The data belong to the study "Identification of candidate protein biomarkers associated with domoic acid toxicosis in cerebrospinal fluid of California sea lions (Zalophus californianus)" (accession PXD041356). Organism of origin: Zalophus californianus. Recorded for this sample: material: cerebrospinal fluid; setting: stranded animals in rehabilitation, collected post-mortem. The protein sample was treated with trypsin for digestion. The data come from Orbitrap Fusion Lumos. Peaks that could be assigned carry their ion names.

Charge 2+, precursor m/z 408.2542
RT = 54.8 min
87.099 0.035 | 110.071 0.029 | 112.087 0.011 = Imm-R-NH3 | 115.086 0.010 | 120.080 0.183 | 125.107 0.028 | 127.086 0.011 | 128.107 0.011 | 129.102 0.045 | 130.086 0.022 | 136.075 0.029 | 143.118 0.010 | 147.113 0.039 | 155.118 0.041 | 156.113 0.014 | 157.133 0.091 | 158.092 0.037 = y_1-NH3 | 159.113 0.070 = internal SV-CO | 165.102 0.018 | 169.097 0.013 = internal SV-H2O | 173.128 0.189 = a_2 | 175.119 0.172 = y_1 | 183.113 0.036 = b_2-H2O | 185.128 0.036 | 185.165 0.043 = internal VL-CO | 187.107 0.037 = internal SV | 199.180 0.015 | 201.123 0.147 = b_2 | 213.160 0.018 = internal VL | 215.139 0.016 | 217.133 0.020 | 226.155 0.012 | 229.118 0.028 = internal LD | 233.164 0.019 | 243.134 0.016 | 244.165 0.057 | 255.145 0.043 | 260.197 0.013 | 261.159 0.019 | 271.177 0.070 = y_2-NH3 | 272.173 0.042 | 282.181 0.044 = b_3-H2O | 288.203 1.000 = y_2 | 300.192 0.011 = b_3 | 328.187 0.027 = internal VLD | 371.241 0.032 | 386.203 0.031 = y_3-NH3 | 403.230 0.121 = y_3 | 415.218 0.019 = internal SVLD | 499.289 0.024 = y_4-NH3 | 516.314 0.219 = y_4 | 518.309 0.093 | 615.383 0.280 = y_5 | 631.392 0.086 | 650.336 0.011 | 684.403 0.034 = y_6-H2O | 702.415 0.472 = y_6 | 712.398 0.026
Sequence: LSVLDLR [0.99]
Theoretical neutral mass: 814.4913 Da | Mass error: +3.2 ppm | Share of listed intensity explained: 73% | Source protein: Monocyte differentiation antigen CD14 (CD14, A0A6J2DZM4) | Residues: 394-400 | Taxon: Zalophus californianus | Neutral mass: 814.494 Da | Order taken from the database: none